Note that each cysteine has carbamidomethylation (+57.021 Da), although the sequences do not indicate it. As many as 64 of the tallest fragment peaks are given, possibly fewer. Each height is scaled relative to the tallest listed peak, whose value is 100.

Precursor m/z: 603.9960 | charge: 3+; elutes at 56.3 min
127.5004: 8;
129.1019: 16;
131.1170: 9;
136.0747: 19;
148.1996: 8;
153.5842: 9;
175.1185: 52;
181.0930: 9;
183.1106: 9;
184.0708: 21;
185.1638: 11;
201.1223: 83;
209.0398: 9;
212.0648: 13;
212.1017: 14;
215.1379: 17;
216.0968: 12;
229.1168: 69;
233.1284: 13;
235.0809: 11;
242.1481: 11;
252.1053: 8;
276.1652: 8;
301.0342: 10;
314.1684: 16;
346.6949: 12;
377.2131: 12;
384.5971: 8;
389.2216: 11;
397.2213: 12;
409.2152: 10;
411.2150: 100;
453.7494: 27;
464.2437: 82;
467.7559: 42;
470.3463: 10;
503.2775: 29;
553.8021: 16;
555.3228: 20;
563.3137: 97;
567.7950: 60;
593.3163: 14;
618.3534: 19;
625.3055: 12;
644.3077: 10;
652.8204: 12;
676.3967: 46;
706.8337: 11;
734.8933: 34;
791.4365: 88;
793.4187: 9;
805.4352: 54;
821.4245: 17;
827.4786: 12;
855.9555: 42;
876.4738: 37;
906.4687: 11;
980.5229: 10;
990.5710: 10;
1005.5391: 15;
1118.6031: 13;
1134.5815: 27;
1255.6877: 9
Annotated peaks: y1 at 175.1185 | y2 at 276.1652 | y3 at 377.2131 | y4 at 464.2437 | y5 at 563.3137 | y6 at 676.3967 | y7 at 805.4352 | y8 at 876.4738 | y10 at 1118.6031 | y13++ at 734.8933 | y14++ at 791.4365 | y15++ at 855.9555 | b2 at 229.1168 | b5 at 555.3228 | b6++ at 346.6949 | b7 at 821.4245 | b7++ at 411.2150 | b8++ at 467.7559 | b9 at 1005.5391 | b9++ at 503.2775 | b10 at 1134.5815 | b10++ at 567.7950 | a2 at 201.1223 | ELA internal at 314.1684
Peptide candidates:
1) VELGRHELAEIVSTTR, probability 0.99
Mods: none | Chemical formula: C77H132N24O26 | Calculated monoisotopic mass: 1808.9745 Da | Organism: Nitrospira moscoviensis | Measured neutral mass: 1808.966 Da | Order not fixed by the main ion series: G4-R5

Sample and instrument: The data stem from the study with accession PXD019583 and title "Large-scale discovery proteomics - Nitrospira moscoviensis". Sample: Nitrospira moscoviensis. Sample details: run type: fraction series; strain: M-1; genome: NZ_CP011801.1; material: cells; medium: NOB mineral salts medium with nitrite; setting: membrane bioreactor, steady state; extract: soluble protein fraction, high pH reversed-phase fractionated; fraction: high pH fraction 5. Enzymatic digestion was performed using trypsin. Mass spectrometer used: Q Exactive.